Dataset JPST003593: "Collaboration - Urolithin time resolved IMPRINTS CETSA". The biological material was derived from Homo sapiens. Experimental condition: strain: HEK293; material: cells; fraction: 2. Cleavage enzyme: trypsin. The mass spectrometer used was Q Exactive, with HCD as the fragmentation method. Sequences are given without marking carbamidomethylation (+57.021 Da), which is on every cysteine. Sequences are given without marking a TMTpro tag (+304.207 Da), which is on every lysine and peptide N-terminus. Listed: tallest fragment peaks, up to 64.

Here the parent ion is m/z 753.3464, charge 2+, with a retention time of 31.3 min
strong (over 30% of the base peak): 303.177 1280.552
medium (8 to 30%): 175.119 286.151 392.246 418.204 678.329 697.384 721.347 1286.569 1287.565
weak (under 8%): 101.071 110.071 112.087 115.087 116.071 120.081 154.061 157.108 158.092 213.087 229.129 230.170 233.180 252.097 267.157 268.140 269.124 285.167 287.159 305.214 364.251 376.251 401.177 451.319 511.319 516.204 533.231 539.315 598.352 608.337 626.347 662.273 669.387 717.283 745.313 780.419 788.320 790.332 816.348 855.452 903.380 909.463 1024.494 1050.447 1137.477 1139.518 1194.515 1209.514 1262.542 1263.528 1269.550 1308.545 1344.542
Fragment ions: 175.119 (y1), 303.177 (y2), 418.204 (y3), 533.231 (y4), 662.273 (y5), 392.246 (b1), 539.315 (b2), 626.347 (b3), 697.384 (b4), 157.108 (y1-H2O), 158.092 (y1-NH3), 285.167 (y2-H2O), 286.151 (y2-NH3), 401.177 (y3-NH3), 516.204 (y4-NH3), 745.313 (y6-CH4SO), 816.348 (y7-CH4SO), 903.380 (y8-CH4SO), 1050.447 (y9-CH4SO), 608.337 (b3-H2O), 780.419 (b5-CH4SO), 909.463 (b6-CH4SO), 1024.494 (b7-CH4SO), 1139.518 (b8-CH4SO), 364.251 (a1), 511.319 (a2), 598.352 (a3), 669.387 (a4), 721.347 (precursor-CH4SO++), 101.071 (immonium Q), 112.087 (immonium R-NH3), 120.081 (immonium F), 305.214 (intact tag)
Leading candidate: SFSAM(+15.99)EDDQR, probability 99%
PTMs: oxidation on M5; Molecular formula: C55[13C]7H97N15[15N]2O24S; Calculated monoisotopic mass: 1504.6789 Da; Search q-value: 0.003; Measured neutral mass: 1504.678 Da; Residues whose order the peaks leave open: none